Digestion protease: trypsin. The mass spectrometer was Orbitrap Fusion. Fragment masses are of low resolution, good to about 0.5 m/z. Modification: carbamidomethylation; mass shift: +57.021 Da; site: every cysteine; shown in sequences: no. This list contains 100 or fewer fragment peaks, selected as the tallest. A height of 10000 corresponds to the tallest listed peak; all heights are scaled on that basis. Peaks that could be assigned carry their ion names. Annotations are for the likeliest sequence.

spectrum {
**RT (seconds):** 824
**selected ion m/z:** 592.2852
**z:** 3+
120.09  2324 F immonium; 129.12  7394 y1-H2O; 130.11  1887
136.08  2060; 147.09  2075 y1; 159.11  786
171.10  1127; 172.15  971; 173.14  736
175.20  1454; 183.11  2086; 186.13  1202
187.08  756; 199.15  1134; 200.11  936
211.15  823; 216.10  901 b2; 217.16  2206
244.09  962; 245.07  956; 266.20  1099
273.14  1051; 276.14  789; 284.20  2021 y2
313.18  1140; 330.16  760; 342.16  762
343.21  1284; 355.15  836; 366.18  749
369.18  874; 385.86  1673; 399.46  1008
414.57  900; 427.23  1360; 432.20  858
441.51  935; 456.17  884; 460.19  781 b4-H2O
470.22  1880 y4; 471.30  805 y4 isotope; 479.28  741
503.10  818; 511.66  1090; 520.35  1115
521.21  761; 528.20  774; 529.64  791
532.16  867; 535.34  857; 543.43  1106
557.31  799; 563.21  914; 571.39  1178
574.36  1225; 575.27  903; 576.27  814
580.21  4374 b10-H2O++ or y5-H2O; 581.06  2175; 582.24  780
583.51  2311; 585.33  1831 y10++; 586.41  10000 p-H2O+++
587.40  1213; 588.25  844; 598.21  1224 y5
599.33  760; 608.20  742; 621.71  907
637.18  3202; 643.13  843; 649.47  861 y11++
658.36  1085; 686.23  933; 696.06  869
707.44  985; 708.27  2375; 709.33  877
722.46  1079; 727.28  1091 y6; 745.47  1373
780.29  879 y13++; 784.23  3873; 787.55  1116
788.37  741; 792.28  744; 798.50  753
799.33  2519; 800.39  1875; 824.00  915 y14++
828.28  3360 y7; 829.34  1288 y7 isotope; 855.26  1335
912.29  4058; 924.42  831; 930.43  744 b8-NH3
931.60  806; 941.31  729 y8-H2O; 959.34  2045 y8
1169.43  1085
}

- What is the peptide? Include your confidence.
  QSDFKPIMTEQGEHK
Confidence in the match: confident, 99%
Other candidates: nothing close

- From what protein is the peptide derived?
  Integrator complex subunit 4 (IntS4, Q9W3E1, Drosophila melanogaster), residues 953 to 967.

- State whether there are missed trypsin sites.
  Missed cleavages: none.

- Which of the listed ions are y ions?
  y1, y2, y4, y5, y6, y7, y8, y10, y11, y13 and y14.